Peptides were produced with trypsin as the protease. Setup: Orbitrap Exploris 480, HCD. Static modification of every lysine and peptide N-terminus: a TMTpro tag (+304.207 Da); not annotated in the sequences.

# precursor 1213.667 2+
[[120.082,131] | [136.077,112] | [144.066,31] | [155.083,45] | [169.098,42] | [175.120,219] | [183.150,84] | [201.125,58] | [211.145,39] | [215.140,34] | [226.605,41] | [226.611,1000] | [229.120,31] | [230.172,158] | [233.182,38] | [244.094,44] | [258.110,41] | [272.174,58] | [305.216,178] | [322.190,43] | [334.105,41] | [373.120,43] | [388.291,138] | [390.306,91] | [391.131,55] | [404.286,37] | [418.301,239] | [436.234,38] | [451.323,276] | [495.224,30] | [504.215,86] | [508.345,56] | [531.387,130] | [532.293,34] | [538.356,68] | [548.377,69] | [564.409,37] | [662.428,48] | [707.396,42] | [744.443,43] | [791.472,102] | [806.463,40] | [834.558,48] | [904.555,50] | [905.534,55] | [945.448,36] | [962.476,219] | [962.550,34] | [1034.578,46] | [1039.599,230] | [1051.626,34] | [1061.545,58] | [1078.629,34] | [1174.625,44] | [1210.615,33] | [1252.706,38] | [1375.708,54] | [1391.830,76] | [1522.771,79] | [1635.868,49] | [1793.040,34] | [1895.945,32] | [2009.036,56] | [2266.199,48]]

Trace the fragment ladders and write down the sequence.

Precursor: m/z 1213.667; charge: 2+; neutral mass: 2425.319 Da.

Beginning at water plus a proton (19.018), read the y ions from the C-terminus:
y1 175.120: +156.102 = R
y2 322.190: +147.070 = F
y3 436.234: +114.044 = N
y ion 962.476: +526.242 = a gap (residues unknown)
y ion 1061.545: +99.069 = V
y ion 1174.625: +113.080 = L/I
y ion 1375.708: +201.083 = perhaps N + S (order unknown)
y ion 1522.771: +147.063 = F
y ion 1635.868: +113.097 = L/I
y ion 1895.945: +260.077 = perhaps E + M (order unknown)
y ion 2009.036: +113.091 = L/I
Final y -> MH+: 417.29 = L/I with the terminal +304.21

The b ladder begins at 1.007 (a proton) and is read from the N-terminus:
b1 418.301: +417.294 = L/I with the terminal +304.21
b2 531.387: +113.086 = L/I
b3 662.428: +131.041 = M
b4 791.472: +129.044 = E
b5 904.555: +113.083 = L/I
b6 1051.626: +147.071 = F
b8 1252.706: +201.080 = perhaps N + S (order unknown)

Sequence with mass gaps: LLMELF<201.080>LV<526.242>NFR. Leu and Ile weigh the same, so both are written L.

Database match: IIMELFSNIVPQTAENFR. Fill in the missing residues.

201.080 Da is SN, whose residues add up to 201.075.
526.242 Da is PQTAE, whose residues add up to 526.239.
Total: 2425.300 Da calculated, 2425.319 Da from the precursor.

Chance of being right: 0.99
Peaks accounted for:
* 120.08 = immonium F
* 175.12 = y1
* 305.22 = cleaved tag
* 322.19 = y2
* 390.31 = a1
* 418.30 = b1
* 436.23 = y3
* 531.39 = b2
* 662.43 = b3
* 791.47 = b4
* 904.56 = b5
* 945.45 = y8-NH3
* 962.48 = y8
* 1051.63 = b6
* 1061.55 = y9
* 1174.63 = y10
* 1252.71 = b8
* 1375.71 = y12
* 1522.77 = y13
* 1635.87 = y14
* 1895.95 = y16
* 2009.04 = y17